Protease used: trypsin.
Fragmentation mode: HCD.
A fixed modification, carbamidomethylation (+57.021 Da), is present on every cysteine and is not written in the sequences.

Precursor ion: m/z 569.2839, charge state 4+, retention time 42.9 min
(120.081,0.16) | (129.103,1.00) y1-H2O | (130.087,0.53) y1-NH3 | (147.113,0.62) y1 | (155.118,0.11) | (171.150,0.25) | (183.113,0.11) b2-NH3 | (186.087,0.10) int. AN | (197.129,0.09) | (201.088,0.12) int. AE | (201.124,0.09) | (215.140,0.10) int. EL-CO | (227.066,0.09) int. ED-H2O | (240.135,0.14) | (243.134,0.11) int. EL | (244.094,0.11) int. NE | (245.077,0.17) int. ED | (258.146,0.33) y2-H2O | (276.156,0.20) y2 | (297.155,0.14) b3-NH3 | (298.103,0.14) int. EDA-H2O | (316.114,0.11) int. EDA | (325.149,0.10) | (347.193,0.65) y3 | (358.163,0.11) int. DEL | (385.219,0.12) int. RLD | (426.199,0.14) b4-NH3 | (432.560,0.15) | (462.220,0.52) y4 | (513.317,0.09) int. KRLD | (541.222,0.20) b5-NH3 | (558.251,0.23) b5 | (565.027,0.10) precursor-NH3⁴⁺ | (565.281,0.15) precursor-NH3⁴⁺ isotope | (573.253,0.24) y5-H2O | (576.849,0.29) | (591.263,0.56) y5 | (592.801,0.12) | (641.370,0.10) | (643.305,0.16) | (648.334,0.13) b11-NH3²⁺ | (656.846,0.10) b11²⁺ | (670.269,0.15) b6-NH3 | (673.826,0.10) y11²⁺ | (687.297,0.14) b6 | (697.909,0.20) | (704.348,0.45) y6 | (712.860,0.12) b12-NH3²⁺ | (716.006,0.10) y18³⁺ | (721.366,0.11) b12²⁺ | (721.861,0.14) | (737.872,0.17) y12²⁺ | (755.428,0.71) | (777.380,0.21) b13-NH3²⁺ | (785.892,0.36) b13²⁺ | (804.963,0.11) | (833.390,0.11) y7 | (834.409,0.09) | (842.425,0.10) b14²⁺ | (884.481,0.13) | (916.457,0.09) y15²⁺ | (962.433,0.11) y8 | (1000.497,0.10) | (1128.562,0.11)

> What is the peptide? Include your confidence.
KANEDELKRLDEELEDAEK
Match confidence: confident, 99%
Could also be: nothing close

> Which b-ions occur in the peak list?
b5, b6, b11, b12, b13 and b14.

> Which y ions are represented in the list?
y1, y2, y3, y4, y5, y6, y7, y8, y11, y12, y15 and y18.